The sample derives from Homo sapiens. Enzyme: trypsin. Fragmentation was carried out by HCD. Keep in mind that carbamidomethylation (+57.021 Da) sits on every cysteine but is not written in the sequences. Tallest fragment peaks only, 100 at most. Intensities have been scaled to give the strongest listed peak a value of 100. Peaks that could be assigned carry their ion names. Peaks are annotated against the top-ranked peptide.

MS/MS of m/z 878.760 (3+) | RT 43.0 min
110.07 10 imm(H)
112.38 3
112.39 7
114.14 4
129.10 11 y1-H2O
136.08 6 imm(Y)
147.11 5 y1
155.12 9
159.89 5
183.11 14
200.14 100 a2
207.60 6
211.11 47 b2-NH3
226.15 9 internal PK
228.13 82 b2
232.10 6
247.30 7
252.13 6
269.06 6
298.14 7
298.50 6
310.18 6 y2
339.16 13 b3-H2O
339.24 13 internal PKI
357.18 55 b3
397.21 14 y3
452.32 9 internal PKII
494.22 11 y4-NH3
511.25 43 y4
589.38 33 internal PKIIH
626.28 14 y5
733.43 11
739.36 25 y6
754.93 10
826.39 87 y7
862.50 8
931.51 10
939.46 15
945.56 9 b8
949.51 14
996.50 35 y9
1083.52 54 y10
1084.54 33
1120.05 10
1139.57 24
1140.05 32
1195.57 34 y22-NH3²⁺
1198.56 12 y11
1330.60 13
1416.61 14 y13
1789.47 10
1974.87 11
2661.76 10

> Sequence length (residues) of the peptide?
The peptide has 24 residues.

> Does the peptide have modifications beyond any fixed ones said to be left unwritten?
No modification to report.

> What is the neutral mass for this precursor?
The expression (m/z − 1.00728) × 3 evaluates to 2633.258 Da.

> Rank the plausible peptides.
NLEPKIIHGSESMDSGISLDNSYK
Reliability: confident, 99%